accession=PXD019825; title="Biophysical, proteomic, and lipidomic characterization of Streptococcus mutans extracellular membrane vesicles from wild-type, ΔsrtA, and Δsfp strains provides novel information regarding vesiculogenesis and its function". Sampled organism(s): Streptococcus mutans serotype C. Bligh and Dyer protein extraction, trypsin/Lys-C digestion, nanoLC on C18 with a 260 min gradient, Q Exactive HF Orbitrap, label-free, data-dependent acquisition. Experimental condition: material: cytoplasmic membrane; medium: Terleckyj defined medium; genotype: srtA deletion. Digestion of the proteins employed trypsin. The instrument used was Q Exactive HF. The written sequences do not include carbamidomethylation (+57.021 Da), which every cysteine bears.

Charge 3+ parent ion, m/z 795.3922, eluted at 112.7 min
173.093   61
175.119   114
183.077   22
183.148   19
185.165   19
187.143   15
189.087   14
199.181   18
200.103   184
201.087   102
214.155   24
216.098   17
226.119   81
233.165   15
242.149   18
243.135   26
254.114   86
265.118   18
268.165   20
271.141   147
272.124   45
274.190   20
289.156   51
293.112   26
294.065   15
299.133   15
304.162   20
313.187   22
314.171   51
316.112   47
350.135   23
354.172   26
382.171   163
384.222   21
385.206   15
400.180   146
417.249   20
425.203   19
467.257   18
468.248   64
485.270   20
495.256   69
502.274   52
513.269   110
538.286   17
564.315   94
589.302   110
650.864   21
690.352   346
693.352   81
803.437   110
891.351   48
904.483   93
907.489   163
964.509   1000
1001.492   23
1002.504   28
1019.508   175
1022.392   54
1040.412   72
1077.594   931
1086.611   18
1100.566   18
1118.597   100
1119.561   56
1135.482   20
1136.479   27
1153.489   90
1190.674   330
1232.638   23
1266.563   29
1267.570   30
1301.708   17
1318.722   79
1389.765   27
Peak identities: y1 = 175.119, a2 = 265.118, y2 = 289.156, b2 = 293.112, b3 = 350.135, y4 = 502.274, y5 = 589.302, y6 = 690.352, y7 = 803.437, b9-18 = 891.351, y8 = 904.483, y9-18 = 1001.492, y9-17 = 1002.504, y9 = 1019.508, b10-18 = 1022.392, b10 = 1040.412, y10-18 = 1100.566, y10 = 1118.597, b11-18 = 1135.482, b11-17 = 1136.479, b11 = 1153.489, b12 = 1266.563, b12 13C = 1267.570
Interpretation: YEGFGPNGSMIIVDTLTSNVNR (0.99)
Molecular formula: C103H162N28O35S | Mass error: +2.9 ppm | Matched intensity: 26% | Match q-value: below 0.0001 | Measured neutral mass: 2383.155 Da | Residues the ladder does not order: Y1-E2, F4-M10, N19-V20